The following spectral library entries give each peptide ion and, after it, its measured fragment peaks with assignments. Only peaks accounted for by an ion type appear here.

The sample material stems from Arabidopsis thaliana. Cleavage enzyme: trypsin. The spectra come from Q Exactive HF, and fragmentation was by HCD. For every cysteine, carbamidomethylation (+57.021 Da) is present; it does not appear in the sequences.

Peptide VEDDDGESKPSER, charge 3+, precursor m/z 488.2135
[
[102.055,0.157] [immonium E]
[175.119,0.202] [y1]
[187.071,0.053] [internal GE]
[198.123,0.017] [internal SK-H2O]
[201.123,0.865] [a2]
[203.066,0.041] [internal DD-CO]
[216.134,0.152] [internal SK]
[227.065,0.054] [internal ED-H2O]
[229.118,0.360] [b2]
[231.061,0.106] [internal DD]
[244.626,0.038] [y4^2]
[245.077,0.031] [internal ED]
[274.103,0.045] [internal GES]
[288.082,0.040] [internal DDG]
[302.098,0.054] [internal DGE]
[304.160,0.029] [y2]
[344.146,0.015] [b3]
[346.087,0.066] [internal DDD]
[352.191,0.064] [y6^2]
[389.130,0.028] [internal DGES]
[391.194,0.067] [y3]
[403.109,0.051] [internal DDDG]
[407.706,0.039] [y7-H2O^2]
[445.222,0.348] [y8^2]
[470.236,0.016] [y4-H2O]
[471.222,0.016] [y4-NH3]
[502.736,0.264] [y9^2]
[551.244,0.016] [y10-H2O^2]
[560.249,0.272] [y10^2]
[608.757,0.100] [y11-H2O^2]
[616.341,0.128] [y5]
[617.763,1.000] [y11^2]
[673.279,0.350] [y12-H2O^2]
[682.284,0.719] [y12^2]
[703.372,0.370] [y6]
[832.411,0.049] [y7]
[889.439,0.122] [y8]
]
Estimated probability: 0.99